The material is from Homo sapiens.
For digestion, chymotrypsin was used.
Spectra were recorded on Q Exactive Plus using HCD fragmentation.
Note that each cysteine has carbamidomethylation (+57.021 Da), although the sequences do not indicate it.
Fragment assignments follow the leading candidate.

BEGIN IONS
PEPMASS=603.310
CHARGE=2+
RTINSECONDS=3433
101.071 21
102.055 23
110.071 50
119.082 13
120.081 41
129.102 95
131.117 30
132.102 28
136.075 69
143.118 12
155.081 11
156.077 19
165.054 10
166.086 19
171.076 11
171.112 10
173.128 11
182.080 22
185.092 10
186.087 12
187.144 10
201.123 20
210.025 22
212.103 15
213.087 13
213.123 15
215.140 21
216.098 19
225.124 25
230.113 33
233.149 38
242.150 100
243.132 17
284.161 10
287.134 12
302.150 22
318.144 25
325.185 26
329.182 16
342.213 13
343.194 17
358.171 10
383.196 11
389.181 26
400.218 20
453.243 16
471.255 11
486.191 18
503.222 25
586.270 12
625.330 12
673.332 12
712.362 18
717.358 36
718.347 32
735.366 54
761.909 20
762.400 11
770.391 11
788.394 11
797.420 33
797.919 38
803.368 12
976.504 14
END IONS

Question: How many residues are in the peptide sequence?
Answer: It has 11 residues.

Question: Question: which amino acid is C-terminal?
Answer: Leucine or isoleucine, L/I.

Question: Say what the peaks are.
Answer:
m/z 101.071: imm Q
m/z 132.102: y(1)
m/z 136.075: imm Y
m/z 215.140: y(2)-H2O
m/z 225.124: b(2)-NH3
m/z 233.149: y(2)
m/z 242.150: b(2)
m/z 287.134: internal ANT
m/z 318.144: internal PGY
m/z 325.185: b(3)-H2O
m/z 329.182: y(3)-H2O
m/z 343.194: b(3)
m/z 358.171: internal QTQ
m/z 389.181: internal PGYA
m/z 400.218: y(4)-H2O
m/z 453.243: b(4)-H2O
m/z 471.255: b(4)
m/z 503.222: internal PGYAN
m/z 625.330: b(6)
m/z 717.358: y(7)-H2O
m/z 735.366: y(7)
m/z 788.394: b(7)

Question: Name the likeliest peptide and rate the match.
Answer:
- IQTQPGYANTL [0.99]

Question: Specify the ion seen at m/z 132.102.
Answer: The peak at m/z 132.102 is the ion y(1), which here means the last residue (L), charge 1+.

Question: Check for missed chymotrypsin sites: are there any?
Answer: Missed cleavage count: 1; located after Y7.